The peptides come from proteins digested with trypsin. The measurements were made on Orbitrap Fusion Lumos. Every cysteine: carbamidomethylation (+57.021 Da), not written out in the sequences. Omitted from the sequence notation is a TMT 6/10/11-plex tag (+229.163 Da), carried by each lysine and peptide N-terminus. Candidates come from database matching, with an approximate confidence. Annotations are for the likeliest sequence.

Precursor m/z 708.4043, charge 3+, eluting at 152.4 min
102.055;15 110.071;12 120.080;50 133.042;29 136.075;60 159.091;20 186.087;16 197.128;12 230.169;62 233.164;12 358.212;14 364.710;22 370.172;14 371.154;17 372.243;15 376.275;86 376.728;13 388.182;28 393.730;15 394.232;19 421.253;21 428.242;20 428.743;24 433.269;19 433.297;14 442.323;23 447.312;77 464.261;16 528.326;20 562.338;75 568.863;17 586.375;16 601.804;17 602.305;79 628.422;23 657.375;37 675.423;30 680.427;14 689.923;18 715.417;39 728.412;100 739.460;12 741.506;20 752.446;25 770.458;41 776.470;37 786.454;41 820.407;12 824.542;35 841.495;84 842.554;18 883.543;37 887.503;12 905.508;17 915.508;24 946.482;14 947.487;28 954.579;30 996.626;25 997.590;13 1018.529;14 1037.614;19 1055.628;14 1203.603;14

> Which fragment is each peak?
* 376.275 = y1
* 447.312 = y2
* 562.338 = y3
* 675.423 = y4
* 776.470 = y5
* 905.508 = y6
* 657.375 = b4
* 728.412 = b5
* 841.495 = b6
* 954.579 = b7
* 1055.628 = b8
* 887.503 = y6-H2O
* 1037.614 = b8-H2O
* 102.055 = imm E
* 136.075 = imm Y
* 230.169 = cleaved tag

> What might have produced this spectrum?
NLAEALLTYETLDAK
Match confidence: confident

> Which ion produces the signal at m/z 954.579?
The ion observed at m/z 954.579 is b7. It represents the first 7 residues (NLAEALL), charge 1+.